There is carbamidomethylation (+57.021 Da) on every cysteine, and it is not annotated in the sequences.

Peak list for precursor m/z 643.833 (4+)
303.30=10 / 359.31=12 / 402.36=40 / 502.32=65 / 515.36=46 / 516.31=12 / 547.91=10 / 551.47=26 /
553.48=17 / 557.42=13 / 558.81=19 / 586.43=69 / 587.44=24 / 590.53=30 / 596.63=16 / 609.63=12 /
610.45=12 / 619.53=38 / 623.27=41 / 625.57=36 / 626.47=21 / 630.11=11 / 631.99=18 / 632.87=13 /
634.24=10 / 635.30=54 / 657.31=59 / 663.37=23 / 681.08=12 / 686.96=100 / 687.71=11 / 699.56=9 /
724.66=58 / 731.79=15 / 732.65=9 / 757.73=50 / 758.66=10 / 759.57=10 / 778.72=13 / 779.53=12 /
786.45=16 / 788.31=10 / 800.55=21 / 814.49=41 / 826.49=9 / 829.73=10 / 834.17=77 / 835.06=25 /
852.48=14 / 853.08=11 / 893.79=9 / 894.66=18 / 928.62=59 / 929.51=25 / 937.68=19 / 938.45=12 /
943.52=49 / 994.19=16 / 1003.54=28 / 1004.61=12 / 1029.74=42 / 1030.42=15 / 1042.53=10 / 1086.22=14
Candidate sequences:
#1 IGLCHGHQVVPWGDTESLALVQR 99%
Modified residues: only the fixed ones | Calculated monoisotopic mass: 2571.3016 Da | Explained intensity: 40% | Cleavages seen: 8 of 22
Peak annotations:
b19+++	686.96
y5	586.43
b17-H2O++	928.62
b20+++	724.66
b21+++	757.73
y4	515.36
b19++	1029.74
y3	402.36
b17+++	625.57
b10++	551.47
y5 iso1	587.44
b17++	937.68
y7	786.45
b18++	994.19
b20++	1086.22
y4 iso1	516.31
y2	303.30
b15++	829.73
y6	699.56

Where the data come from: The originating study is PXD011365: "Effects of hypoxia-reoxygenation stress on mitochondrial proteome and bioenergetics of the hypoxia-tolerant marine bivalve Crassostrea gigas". The sample originates from Magallana gigas. Recorded for this sample: material: gill mitochondria; extract: phosphoprotein-enriched mitochondrial proteins. Proteolysis: trypsin. Fragments were measured at unit resolution, so match them within 0.5 m/z.